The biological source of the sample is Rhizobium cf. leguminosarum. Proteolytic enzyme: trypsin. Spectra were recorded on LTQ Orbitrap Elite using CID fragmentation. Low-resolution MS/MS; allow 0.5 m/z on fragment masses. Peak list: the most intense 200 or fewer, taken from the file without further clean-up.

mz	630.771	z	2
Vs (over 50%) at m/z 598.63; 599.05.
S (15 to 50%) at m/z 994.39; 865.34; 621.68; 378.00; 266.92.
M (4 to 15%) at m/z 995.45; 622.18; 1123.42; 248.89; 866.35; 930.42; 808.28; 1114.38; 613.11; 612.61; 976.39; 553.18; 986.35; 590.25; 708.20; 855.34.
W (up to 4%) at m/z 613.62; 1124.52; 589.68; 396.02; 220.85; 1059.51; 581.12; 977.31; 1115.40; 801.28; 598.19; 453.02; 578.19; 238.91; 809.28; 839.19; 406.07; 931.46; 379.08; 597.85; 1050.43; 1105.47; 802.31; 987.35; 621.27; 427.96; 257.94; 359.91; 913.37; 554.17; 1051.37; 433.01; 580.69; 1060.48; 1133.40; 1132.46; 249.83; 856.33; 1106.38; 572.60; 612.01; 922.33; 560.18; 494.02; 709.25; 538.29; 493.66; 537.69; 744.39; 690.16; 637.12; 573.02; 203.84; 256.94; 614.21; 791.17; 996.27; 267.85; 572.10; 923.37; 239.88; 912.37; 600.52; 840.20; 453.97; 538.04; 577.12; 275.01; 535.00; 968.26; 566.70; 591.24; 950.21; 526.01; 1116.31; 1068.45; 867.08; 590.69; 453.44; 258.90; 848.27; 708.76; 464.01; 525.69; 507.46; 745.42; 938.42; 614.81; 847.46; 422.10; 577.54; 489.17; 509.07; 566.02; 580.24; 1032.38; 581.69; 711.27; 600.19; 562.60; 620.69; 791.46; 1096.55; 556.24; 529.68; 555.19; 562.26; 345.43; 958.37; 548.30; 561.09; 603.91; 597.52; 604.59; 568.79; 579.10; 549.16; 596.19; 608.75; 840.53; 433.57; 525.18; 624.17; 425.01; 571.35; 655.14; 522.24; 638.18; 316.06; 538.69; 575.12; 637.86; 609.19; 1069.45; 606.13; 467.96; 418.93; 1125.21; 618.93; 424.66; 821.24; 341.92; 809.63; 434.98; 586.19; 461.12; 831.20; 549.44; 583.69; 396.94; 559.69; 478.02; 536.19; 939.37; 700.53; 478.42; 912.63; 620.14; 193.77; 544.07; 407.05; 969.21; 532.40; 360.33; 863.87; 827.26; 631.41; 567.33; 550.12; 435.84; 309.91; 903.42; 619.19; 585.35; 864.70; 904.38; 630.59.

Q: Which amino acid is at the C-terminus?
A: It is lysine (K).

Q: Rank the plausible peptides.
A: HEEGPSAM(+15.99)MQK, 0.90; HEEGPSAMM(+15.99)QK, 0.05
Too few site-determining ions to place the modification firmly.

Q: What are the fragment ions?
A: y3 406.07; y4 553.18; y7 808.28; y8 865.34; y9 994.39; y10 1123.42; b2 266.92; b3 396.02; b4 453.02; b7 708.20; b8 855.34; b9 986.35; b10 1114.38; y9-H2O 976.39; b3-H2O 378.00; p-H2O^2+ 621.68; b3 M+1 396.94; y3 M+1 407.05; y4 M+1 554.17; y7 M+1 809.28; b8 M+1 856.33; y8 M+1 866.35; b9 M+1 987.35; y9 M+1 995.45; b10 M+1 1115.40; y10 M+1 1124.52